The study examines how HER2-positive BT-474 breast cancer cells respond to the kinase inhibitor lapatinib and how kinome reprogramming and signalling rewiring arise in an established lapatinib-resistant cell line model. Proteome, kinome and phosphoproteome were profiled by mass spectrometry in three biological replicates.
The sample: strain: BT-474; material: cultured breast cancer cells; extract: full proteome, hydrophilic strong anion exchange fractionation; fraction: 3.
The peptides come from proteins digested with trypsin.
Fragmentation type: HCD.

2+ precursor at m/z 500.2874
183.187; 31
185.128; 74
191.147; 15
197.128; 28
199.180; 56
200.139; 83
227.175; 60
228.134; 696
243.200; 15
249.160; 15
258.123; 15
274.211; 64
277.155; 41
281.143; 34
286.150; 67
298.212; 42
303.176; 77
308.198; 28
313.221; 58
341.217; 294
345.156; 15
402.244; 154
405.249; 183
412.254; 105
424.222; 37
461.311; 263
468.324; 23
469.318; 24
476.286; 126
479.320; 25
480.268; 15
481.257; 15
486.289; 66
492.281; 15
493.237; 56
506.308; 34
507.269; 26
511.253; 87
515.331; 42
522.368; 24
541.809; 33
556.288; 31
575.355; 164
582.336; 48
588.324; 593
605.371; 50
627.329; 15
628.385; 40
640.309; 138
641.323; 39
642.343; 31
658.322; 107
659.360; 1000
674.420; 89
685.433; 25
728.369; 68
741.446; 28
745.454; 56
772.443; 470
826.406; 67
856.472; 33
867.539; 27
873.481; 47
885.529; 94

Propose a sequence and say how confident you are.
(carb)-ALLAWVQR
Confidence: 99%
Other contenders: n/a

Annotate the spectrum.
- 185.128: internal LA
- 199.180: internal LL-CO
- 200.139: a2
- 227.175: internal LL
- 228.134: b2
- 258.123: internal AW
- 286.150: y2-NH3
- 298.212: internal LLA
- 303.176: y2
- 313.221: a3
- 341.217: b3
- 402.244: y3
- 412.254: b4
- 588.324: y4
- 659.360: y5
- 772.443: y6
- 885.529: y7

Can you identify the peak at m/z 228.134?
The peak at m/z 228.134 comes from b2, that is, the first 2 residues (AL), charge 1+.

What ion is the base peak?
Peak at m/z 659.360, assigned y5: the last 5 residues (AWVQR), charge 1+.